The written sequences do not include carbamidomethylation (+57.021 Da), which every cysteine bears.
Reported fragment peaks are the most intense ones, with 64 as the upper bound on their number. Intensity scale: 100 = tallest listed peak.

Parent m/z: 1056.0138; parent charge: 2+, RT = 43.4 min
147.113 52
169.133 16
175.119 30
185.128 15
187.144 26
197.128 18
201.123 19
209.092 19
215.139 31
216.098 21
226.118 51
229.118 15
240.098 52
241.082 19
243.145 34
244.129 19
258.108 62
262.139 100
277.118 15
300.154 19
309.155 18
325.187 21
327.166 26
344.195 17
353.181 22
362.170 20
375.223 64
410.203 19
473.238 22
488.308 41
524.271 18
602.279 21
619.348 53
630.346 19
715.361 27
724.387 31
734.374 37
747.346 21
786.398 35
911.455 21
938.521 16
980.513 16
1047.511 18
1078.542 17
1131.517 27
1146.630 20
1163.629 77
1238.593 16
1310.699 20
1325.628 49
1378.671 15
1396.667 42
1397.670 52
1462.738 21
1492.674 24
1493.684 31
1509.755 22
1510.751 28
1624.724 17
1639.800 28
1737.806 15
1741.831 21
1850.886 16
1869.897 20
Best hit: EQIGEDEFPQTLSLTFEK - 90%
Elemental formula: C94H143N21O34 | Calculated monoisotopic mass: 2110.0106 Da | Precursor mass error: +1.1 ppm | Intensity explained: 28% | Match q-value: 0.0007 | From protein: Bifunctional purine biosynthesis protein PurH (purH, A3DEU9) | Protein's organism: Acetivibrio thermocellus | Residues the ladder does not order: E1-Q2, I3-E7, P9-Q10, T11-L12, S13-L14, T15-E17
Ions assigned: 147.113 [y1], 240.098 [b2-18], 241.082 [b2-17], 258.108 [b2], 300.154 [internal IGE], 309.155 [internal PQT-18], 327.166 [internal PQT], 353.181 [b3-18], 410.203 [b4-18], 524.271 [y4], 619.348 [y5-18], 724.387 [y6], 938.521 [y8], 1163.629 [y10], 1310.699 [y11]

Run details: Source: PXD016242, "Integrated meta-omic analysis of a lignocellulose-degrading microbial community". Conditions of this sample: organism: SEM1b microbial consortium (Ruminiclostridium thermocellum, Coprothermobacter proteolyticus, Methanothermobacter thermautotrophicus and others); material: cells from culture; medium: spruce cellulose medium; time: 13 h. Proteolysis was carried out with trypsin. Fragmentation was carried out by HCD, with Q Exactive as the instrument.